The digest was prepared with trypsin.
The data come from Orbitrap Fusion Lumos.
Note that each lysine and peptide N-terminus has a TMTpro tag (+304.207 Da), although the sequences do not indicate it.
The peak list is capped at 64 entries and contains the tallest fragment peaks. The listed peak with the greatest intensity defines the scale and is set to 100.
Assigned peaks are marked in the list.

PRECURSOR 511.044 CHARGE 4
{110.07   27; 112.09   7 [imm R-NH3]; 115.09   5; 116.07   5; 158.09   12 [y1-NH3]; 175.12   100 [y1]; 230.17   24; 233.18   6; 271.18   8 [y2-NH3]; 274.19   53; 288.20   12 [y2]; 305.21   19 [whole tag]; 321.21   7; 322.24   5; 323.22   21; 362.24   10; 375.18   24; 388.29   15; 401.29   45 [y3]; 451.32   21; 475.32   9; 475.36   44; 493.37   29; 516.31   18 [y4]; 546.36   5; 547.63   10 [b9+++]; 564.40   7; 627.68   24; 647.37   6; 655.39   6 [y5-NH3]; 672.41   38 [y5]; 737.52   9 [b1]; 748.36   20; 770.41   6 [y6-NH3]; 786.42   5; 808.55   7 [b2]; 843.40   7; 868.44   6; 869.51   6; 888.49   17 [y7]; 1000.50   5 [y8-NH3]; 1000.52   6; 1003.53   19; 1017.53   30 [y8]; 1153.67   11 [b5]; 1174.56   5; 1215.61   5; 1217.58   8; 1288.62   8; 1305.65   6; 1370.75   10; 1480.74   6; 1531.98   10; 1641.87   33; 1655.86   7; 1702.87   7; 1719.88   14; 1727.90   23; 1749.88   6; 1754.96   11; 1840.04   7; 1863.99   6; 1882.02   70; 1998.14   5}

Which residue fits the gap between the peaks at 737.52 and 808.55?
Taking the difference yields 71.03, in agreement with alanine (A), residue mass 71.04.

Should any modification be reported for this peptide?
No, there is none to report.

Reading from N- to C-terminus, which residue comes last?
R (arginine).

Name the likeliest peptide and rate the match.
KATDETDRDIIR (prob. 0.99)